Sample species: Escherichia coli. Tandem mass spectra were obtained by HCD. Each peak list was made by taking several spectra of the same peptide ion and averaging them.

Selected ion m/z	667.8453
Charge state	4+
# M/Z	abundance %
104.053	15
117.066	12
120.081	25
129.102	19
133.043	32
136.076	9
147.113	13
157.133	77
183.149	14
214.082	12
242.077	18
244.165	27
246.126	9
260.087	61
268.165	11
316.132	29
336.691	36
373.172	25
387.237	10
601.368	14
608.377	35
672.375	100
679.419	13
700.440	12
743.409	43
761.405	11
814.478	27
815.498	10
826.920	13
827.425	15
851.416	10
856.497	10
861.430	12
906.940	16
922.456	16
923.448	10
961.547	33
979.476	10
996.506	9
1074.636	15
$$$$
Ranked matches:
* ALAQAMHQAGKPLGFMC[+57.0215]IAPAM[+15.9949]LPK	fairly high, 90%
PTMs: carbamidomethylation on C17 and oxidation on M22
Theoretical neutral mass: 2667.3521 Da
Intensity explained: 66%
Order taken from the database: A1-Q8, K11-F15, P20-L23
Ion assignments: 104.053 immonium M, 120.081 immonium F, 129.102 y1-H2O, 133.043 immonium C(cam), 147.113 y1, 157.133 a2, 244.165 y2, 268.165 internal PLG, 316.132 internal PAM[+15.9949], 336.691 y6^2+, 608.377 y6-CH4SO, 672.375 y6, 679.419 y7-CH4SO, 743.409 y7, 761.405 b15^2+, 826.920 b16^2+, 827.425 b16^2+ isotope, 851.416 b8, 856.497 y8, 906.940 b17^2+, 922.456 b9, 923.448 b9 isotope, 979.476 b10